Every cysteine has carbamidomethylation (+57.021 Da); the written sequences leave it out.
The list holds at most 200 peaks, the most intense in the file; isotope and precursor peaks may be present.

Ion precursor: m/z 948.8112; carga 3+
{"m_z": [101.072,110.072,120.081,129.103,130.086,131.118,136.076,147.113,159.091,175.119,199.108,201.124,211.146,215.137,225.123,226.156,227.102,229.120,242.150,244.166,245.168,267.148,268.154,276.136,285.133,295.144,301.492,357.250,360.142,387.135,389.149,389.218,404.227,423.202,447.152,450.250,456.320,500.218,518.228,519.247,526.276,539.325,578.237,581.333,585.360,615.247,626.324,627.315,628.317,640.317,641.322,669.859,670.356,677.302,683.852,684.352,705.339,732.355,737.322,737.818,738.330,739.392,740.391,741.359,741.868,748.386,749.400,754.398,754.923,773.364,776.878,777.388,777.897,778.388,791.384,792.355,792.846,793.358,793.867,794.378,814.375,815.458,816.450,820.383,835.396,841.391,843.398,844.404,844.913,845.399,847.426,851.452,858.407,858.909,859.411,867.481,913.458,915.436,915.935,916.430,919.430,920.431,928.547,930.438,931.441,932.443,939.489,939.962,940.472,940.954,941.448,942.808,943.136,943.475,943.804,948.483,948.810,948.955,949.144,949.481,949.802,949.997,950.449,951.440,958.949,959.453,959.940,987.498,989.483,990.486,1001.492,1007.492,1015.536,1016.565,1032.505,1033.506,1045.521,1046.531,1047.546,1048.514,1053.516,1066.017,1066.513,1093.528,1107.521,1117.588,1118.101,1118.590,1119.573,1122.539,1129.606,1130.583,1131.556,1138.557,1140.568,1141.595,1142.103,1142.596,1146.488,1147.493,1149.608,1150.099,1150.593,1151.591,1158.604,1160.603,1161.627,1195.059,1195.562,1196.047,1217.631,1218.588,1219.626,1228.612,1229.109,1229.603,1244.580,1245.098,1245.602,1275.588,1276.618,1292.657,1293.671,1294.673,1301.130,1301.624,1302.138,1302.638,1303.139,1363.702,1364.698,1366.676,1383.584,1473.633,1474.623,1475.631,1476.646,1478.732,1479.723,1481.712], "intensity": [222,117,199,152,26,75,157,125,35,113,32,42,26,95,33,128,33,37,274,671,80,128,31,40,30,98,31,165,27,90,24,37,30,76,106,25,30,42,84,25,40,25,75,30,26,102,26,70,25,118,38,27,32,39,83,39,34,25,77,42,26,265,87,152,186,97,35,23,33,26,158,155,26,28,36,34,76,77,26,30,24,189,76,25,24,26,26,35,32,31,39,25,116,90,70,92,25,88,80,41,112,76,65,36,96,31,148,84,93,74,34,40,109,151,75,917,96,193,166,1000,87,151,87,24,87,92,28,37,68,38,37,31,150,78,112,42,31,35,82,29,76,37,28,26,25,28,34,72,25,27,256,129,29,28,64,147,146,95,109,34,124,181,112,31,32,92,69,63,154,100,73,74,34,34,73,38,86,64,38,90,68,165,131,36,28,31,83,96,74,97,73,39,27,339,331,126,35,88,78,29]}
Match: IQFHNVKPECLDAYNSLTEEVLPK - almost certain
PTMs: only the fixed ones
Molecular formula: C127H198N32O40S
Monoisotopic mass: 2843.4164 Da
Protein: Nipsnap homolog 1 (NIPSNAP1, A0A8V0X4M8)
Organism: Gallus gallus
Measured neutral mass: 2843.412 Da
Ion assignments:
m/z 244.17: y2
m/z 242.15: b2
m/z 739.39: b6
m/z 1129.61: y10
m/z 101.07: Imm-Q
m/z 120.08: Imm-F
m/z 815.46: y7
m/z 949.14: p 3+ isotope
m/z 357.25: y3
m/z 1292.66: y11
m/z 776.88: b13 2+
m/z 136.08: Imm-Y
m/z 1195.56: b20 2+ isotope
m/z 129.10: y1-H2O
m/z 741.36: b12 2+
m/z 943.48: p-NH3 3+ isotope
m/z 1293.67: y11 isotope
m/z 226.16: y2-H2O
m/z 147.11: y1
m/z 640.32: b5
m/z 110.07: Imm-H
m/z 858.41: b14 2+
m/z 943.14: p-NH3 3+
m/z 615.25: PECLD internal
m/z 1363.70: y12
m/z 1302.64: y22 2+ isotope
m/z 948.81: p 3+
m/z 215.14: LT internal
m/z 959.45: b16 2+ isotope
m/z 867.48: b7
m/z 387.14: PEC internal
m/z 858.91: b14 2+ isotope
m/z 1478.73: y13
m/z 915.44: b15 2+
m/z 950.45: b16-NH3 2+
m/z 958.95: b16 2+
m/z 740.39: b6 isotope
m/z 1244.58: b21 2+
m/z 1302.14: y22 2+
m/z 683.85: b11 2+
m/z 915.94: b15 2+ isotope
m/z 245.17: y2 isotope
m/z 1479.72: y13 isotope
m/z 1053.52: y18 2+
m/z 943.80: p-NH3 3+ 2nd isotope
m/z 1303.14: y22 2+ 2nd isotope
m/z 1229.11: y21 2+ isotope
m/z 1364.70: y12 isotope
m/z 859.41: b14 2+ 2nd isotope
m/z 627.32: b10 2+
m/z 989.48: y17 2+
m/z 928.55: y8
m/z 1195.06: b20 2+
m/z 500.22: PECL internal
m/z 201.12: SL internal
m/z 916.43: b15 2+ 2nd isotope
m/z 526.28: b4
m/z 276.14: QF internal
m/z 942.81: p-H2O 3+
m/z 1366.68: b11
m/z 684.35: b11 2+ isotope
m/z 1229.60: y21 2+ 2nd isotope
m/z 641.32: b5 isotope
m/z 389.22: b3
m/z 1066.02: b18 2+
m/z 229.12: LD internal
m/z 1294.67: y11 2nd isotope
m/z 1228.61: y21 2+
m/z 1219.63: y21-H2O 2+
m/z 227.10: PE internal
m/z 225.12: b2-NH3
m/z 199.11: PE-CO internal
m/z 1301.62: b22 2+ isotope
m/z 456.32: y4
m/z 285.13: FH internal
m/z 1481.71: b12
m/z 1066.51: b18 2+ isotope
m/z 1301.13: b22 2+
m/z 360.14: TEE internal
m/z 130.09: y1-NH3
m/z 585.36: y5
m/z 211.15: LP internal
m/z 732.36: b12-H2O 2+
m/z 389.15: CLD internal

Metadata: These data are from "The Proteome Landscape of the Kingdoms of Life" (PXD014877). The sample: organism: Gallus gallus; fraction: high-pH fraction 7. Peptides were generated by digestion with trypsin. How were the spectra acquired? On Q Exactive, using HCD.